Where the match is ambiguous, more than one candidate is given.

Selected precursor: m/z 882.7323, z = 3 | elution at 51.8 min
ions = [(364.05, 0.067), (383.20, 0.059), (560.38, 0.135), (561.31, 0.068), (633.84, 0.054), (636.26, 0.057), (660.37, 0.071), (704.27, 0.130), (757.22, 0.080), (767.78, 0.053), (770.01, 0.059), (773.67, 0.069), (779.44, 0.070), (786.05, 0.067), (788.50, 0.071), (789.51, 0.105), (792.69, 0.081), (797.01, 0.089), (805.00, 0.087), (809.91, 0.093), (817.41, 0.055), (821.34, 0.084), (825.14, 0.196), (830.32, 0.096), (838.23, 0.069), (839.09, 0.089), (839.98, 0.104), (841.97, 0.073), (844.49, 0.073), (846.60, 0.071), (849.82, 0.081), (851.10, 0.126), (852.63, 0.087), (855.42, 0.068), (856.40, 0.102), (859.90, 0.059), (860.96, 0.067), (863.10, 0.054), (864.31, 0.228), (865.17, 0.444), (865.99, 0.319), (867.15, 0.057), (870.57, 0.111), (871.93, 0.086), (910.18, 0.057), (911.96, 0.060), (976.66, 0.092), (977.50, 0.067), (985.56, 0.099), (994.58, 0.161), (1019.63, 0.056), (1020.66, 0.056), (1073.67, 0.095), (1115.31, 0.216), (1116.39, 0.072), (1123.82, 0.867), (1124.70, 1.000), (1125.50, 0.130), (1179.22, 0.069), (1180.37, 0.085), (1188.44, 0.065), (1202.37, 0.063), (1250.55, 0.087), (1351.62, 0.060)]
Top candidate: GTLQPDNTHSN(deam)EFDSDVEVGDLQK (prob. 50%) / GTLQPDN(deam)THSNEFDSDVEVGDLQK (prob. 25%) / GTLQ(deam)PDNTHSNEFDSDVEVGDLQK (prob. 5%)
The peaks do not settle the modification site.
Observed mass: 2645.175 Da
Assigned peaks (first sequence):
- 1123.82: y20(2+)
- 994.58: b18(2+)
- 560.38: y5
- 789.51: y14-18(2+)
- 985.56: b18-18(2+) or y9-17
- 830.32: y22(3+)
- 1250.55: b23(2+)
- 792.69: y21(3+)
- 841.97: y15(2+)
- 788.50: y7
- 779.44: b14(2+)
- 1351.62: y12
- 383.20: b4-17

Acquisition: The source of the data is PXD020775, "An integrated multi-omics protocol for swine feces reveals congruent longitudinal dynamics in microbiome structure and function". Sample: Sus scrofa domesticus. Cryogenic homogenization of feces; TRIzol protein extraction; SDS-PAGE, lane cut into 10 slices, in-gel trypsin digestion; nanoLC C18 100 min gradient on LTQ Orbitrap Velos, data-dependent top-20 CID in ion trap. Recorded for this sample: strain: German landrace; material: feces; health: healthy; time: day 30; extract: TRIzol protein extract, in-gel tryptic digest; fraction: gel slice 03. The proteins had been digested by trypsin. Precursors were fragmented using CID; instrument: LTQ Orbitrap Velos. Low-resolution MS/MS; allow 0.5 m/z on fragment masses.